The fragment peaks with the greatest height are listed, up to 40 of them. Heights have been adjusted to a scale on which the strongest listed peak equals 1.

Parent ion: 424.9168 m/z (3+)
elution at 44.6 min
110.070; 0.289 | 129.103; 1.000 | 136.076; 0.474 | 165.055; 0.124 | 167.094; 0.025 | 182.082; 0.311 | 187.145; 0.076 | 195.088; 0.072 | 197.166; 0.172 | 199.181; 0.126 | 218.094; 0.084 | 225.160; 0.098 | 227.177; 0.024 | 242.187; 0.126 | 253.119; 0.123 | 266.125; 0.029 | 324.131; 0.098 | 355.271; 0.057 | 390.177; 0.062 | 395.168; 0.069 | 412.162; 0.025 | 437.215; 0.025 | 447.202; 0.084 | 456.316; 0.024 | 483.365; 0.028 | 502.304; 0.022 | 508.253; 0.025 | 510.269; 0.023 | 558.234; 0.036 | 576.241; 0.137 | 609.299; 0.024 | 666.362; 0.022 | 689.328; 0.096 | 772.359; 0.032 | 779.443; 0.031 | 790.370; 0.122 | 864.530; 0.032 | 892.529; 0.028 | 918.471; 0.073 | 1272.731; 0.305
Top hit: KLLKTLEGHAY (prob. 99%)
Modified residues: none; Chemical formula: C59H97N15O16; Calculated mass: 1271.7238 Da; Mass error: +3.8 ppm; Backbone bonds with an ion: 9 of 10; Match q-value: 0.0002; Organism: Homo sapiens; Observed mass: 1271.729 Da
Peaks accounted for: 136.08 (Y immonium) | 182.08 (y1) | 1272.73 (precursor) | 110.07 (H immonium) | 576.24 (y5) | 242.19 (b2) | 199.18 (int(LL-CO)) | 253.12 (y2) | 790.37 (y7) | 324.13 (int(EGH)) | 225.16 (b2-NH3) | 689.33 (y6) | 447.20 (y4) | 918.47 (y8) | 195.09 (int(GH)) | 395.17 (int(EGHA)) | 390.18 (y3) | 355.27 (b3) | 558.23 (y5-H2O) | 772.36 (y7-H2O) | 266.13 (int(GHA)) | 483.37 (b4) | 167.09 (int(GH-CO)) | 437.22 (int(LEGH)) | 456.32 (int(LLKT)) | 227.18 (int(LL)) | 502.30 (b9-NH3++)

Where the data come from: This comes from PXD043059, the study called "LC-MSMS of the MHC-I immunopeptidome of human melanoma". The biological material was derived from Homo sapiens. Experimental condition: extract: MHC class I immunoprecipitated peptides. Undigested sample; no protease applied. Instrument of acquisition: orbitrap.